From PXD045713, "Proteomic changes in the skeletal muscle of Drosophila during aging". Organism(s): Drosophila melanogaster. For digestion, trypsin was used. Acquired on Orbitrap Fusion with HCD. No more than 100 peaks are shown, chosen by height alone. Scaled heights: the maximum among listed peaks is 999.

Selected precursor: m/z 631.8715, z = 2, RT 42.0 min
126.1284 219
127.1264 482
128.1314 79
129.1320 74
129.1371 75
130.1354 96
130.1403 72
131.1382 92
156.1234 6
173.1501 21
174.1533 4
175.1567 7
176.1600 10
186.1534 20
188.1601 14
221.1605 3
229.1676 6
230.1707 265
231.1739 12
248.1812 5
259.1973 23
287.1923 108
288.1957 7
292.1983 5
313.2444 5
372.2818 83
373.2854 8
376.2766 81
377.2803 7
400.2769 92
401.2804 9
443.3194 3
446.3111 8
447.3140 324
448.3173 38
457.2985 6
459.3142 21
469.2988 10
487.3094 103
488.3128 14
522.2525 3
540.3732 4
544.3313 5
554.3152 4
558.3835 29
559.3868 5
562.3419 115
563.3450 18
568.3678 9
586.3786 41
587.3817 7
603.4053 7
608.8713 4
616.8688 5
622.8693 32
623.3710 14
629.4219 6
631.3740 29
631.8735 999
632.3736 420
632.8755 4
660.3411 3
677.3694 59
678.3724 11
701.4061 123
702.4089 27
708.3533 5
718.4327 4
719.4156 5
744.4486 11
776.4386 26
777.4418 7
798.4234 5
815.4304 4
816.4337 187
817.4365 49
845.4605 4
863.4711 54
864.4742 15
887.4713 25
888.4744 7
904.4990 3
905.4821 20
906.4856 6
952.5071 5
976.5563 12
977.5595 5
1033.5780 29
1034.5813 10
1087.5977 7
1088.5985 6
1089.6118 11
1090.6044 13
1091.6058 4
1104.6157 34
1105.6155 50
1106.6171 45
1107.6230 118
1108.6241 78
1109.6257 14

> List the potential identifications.
[+229.1629]-GLSVDDAK[+229.1629] (high, 99%)

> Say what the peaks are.
631.8735 (parent(2+)), 127.1264 (tag reporter), 632.3736 (parent(2+)+i), 447.3140 (y2), 230.1707 (whole tag), 126.1284 (tag reporter), 816.4337 (b6), 701.4061 (b5), 562.3419 (y3), 287.1923 (b1), 487.3094 (b3), 130.1354 (tag reporter), 400.2769 (b2), 131.1382 (tag reporter), 372.2818 (a2), 376.2766 (y1), 128.1314 (tag reporter), 129.1371 (tag reporter), 129.1320 (tag reporter), 130.1403 (tag reporter), 677.3694 (y4), 863.4711 (y6), 817.4365 (b6+i), 586.3786 (b4), 448.3173 (y2+i), 622.8693 (parent-18(2+)), 558.3835 (a4), 702.4089 (b5+i), 776.4386 (y5), 887.4713 (b7), 259.1973 (a1), 459.3142 (a3), 563.3450 (y3+i), 864.4742 (y6+i), 623.3710 (parent-18(2+)+i), 488.3128 (b3+i), 976.5563 (y7), 231.1739 (whole tag+i), 678.3724 (y4+i), 469.2988 (b3-18), 401.2804 (b2+i), 568.3678 (b4-18), 373.2854 (a2+i), 587.3817 (b4+i), 888.4744 (b7+i), 377.2803 (y1+i), 288.1957 (b1+i), 777.4418 (y5+i), 544.3313 (y3-18), 798.4234 (b6-18), 977.5595 (y7+i), 559.3868 (a4+i), 845.4605 (y6-18), 632.8755 (parent(2+)+2i), 660.3411 (y4-17)

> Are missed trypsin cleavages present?
None present.

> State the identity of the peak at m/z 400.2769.
Assignment for m/z 400.2769: b2, i.e. the first 2 residues (GL), charge 1+.

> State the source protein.
Acyl-CoA binding protein 5 (Acbp5, Q9VSP9), residues 60 to 67.

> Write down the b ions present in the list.
b1, b2, b3, b4, b5, b6 and b7.